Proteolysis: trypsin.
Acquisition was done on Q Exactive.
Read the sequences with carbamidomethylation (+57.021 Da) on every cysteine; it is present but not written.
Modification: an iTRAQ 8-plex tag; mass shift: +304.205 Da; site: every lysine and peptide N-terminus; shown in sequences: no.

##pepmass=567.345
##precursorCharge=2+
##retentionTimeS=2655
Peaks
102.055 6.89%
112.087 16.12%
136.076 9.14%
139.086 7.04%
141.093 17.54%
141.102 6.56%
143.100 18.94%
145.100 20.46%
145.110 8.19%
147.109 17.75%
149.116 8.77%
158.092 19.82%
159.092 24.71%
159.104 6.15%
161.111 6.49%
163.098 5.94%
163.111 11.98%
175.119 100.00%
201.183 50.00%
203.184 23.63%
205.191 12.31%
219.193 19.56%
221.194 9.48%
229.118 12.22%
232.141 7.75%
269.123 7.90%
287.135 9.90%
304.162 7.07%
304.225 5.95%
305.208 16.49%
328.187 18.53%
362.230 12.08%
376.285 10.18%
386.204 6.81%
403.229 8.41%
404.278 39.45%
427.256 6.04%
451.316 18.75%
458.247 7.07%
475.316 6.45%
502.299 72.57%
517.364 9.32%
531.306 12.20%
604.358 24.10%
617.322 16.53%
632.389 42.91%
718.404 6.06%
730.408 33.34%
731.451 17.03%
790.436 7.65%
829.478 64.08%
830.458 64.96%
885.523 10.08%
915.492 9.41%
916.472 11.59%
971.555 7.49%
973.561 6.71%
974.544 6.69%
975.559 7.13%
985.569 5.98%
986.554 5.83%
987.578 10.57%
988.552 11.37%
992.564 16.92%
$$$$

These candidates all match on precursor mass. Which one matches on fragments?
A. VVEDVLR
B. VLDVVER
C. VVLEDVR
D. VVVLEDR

Final answer: B, VLDVVER.

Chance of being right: 99%
Annotated peaks: 102.055: imm E, 112.087: imm R-NH3, 158.092: y1-NH3, 175.119: y1, 287.135: y2-NH3, 304.162: y2, 328.187: internal LDV, 376.285: a1, 386.204: y3-NH3, 403.229: y3, 404.278: b1, 427.256: internal LDVV, 502.299: y4, 517.364: b2, 617.322: y5, 632.389: b3, 730.408: y6, 731.451: b4